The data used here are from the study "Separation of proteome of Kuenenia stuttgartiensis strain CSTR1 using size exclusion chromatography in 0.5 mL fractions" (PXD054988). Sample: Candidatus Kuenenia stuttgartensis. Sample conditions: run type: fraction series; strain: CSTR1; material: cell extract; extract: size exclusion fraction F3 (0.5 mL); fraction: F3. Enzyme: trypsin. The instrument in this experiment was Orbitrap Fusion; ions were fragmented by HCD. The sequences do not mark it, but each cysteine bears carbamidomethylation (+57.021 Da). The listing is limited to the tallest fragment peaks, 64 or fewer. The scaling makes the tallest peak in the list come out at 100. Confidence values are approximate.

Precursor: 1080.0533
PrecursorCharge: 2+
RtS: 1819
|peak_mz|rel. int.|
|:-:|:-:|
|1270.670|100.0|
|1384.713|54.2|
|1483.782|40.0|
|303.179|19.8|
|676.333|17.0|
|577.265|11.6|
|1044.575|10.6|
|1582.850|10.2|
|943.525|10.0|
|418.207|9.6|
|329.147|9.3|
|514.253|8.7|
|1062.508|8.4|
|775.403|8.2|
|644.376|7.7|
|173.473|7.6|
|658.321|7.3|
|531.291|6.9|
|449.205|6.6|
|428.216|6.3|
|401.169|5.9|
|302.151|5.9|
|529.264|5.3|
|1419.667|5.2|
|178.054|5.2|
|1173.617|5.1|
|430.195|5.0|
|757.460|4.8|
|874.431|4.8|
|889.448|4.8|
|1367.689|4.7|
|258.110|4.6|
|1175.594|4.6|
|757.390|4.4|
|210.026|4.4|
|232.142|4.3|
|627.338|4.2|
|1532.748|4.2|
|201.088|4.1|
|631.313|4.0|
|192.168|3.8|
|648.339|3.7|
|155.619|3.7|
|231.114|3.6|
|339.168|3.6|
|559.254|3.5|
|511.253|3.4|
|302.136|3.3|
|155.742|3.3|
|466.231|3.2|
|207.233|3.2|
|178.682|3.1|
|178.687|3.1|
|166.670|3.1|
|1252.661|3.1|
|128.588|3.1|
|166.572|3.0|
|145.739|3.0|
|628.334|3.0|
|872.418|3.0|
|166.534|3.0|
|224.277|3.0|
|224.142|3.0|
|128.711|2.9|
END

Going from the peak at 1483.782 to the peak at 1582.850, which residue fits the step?
Peak-to-peak difference 99.068; matches valine (V), residue mass 99.068.

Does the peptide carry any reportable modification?
None to report.

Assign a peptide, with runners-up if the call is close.
FTAEQVVNPETGEILLDAGR
Confidence: secure, 99%

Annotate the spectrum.
- 232.142: y2 +GR
- 303.179: y3 +A
- 418.207: y4 +D
- 531.291: y5 +L
- 644.376: y6 +L
- 757.460: y7 +I
- 943.525: y9 +GE
- 1044.575: y10 +T
- 1173.617: y11 +E
- 1270.670: y12 +P
- 1384.713: y13 +N
- 1483.782: y14 +V
- 1582.850: y15 +V
- 449.205: b4
- 577.265: b5 +Q
- 676.333: b6 +V
- 775.403: b7 +V
- 889.448: b8 +N
- 1252.661: y12-H2O
- 1367.689: y13-NH3
- 231.114: b2-H2O
- 302.151: b3-H2O
- 559.254: b5-H2O
- 658.321: b6-H2O
- 757.390: b7-H2O
- 872.418: b8-NH3
- 648.339: a6
- 201.088: internal AE
- 258.110: internal EQ
- 302.136: internal TAE
- 329.147: internal AEQ
- 428.216: internal AEQV
- 430.195: internal TAEQ

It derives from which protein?
DNA-directed RNA polymerase subunit beta (rpoB, Q1Q128, Kuenenia stuttgartiensis), residues 229 to 248.

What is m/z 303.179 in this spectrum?
Peak m/z 303.179 -> y3: the last 3 residues (AGR), charge 1+.

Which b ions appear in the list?
b4, b5, b6, b7 and b8.